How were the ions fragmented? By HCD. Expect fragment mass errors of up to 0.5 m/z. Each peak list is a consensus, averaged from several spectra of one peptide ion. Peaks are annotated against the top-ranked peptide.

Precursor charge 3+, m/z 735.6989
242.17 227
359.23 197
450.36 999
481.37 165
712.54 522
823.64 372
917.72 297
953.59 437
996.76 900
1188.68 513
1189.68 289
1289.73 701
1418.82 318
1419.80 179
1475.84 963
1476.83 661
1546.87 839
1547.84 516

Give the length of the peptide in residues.
The peptide is 20 residues long.

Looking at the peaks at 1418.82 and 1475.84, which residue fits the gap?
A residue mass of 57.02, that of glycine (G), matches the observed gap of 57.02.

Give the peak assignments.
y3 450.36, y5 712.54, y14++ 823.64, y16++ 917.72, y18++ 996.76, y9 1188.68, y9 13C 1189.68, y10 1289.73, y11 1418.82, y11 13C 1419.80, y12 1475.84, y12 13C 1476.83, y13 1546.87, y13 13C 1547.84

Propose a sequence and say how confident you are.
NVASTSVAGETAEIYFDFRK
Estimated probability: 99%

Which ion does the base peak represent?
mz=450.36; ion=y3; description=the last 3 residues (FRK), charge 1+

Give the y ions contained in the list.
y3, y5, y9, y10, y11, y12, y13, y14, y16 and y18.

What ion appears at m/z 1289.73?
Identity of m/z 1289.73: y10 - the last 10 residues (TAEIYFDFRK), charge 1+.